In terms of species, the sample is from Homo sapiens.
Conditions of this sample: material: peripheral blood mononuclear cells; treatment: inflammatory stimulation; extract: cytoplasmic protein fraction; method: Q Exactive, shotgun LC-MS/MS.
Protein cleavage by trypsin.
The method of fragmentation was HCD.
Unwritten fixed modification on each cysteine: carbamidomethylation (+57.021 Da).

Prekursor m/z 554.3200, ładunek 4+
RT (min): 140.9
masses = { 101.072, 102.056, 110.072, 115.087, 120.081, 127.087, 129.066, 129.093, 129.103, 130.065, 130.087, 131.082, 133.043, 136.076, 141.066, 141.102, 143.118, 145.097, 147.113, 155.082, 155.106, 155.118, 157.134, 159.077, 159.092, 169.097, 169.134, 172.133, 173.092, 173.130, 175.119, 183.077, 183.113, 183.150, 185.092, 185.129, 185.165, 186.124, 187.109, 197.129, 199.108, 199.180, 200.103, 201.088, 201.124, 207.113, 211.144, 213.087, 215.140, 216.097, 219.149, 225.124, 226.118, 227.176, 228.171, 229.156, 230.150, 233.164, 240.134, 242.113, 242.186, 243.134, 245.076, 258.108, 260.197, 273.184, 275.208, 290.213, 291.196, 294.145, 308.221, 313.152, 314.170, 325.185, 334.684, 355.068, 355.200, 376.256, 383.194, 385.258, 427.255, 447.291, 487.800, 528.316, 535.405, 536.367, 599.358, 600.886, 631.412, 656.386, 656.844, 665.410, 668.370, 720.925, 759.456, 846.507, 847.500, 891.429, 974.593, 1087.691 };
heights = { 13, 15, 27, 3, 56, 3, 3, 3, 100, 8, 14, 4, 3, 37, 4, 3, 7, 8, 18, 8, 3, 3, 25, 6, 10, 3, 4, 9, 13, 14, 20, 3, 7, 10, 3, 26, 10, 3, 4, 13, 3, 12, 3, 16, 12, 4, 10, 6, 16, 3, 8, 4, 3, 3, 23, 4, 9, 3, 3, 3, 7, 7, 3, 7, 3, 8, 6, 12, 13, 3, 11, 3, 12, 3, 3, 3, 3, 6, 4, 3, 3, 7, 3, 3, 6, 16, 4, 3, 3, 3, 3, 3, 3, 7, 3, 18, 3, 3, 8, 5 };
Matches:
1. IAELSATAQEIIKSQAIATKK (confidence 0.90)
Formula: C97H172N26O32
Error: -5.5 ppm
Explained intensity: 34%
Backbone bonds with an ion: 13 of 20
Species: Homo sapiens
Observed mass: 2213.251 Da
Order taken from the database: I1-A2, S5-Q9, S14-Q15, A16-I17
Matched peaks: 129.103 (y1-H2O), 185.129 (b2), 157.134 (a2), 147.113 (y1), 846.507 (y8), 102.056 (immonium E), 130.087 (y1-NH3), 101.072 (immonium Q), 314.170 (b3), 211.144 (y6^3), 974.593 (y9), 447.291 (y4), 720.925 (y13-NH3^2), 275.208 (y2), 376.256 (y3), 1087.691 (y10), 487.800 (y9^2), 668.370 (b7-H2O), 665.410 (y12^2), 600.886 (y11^2), 427.255 (b4), 631.412 (y6)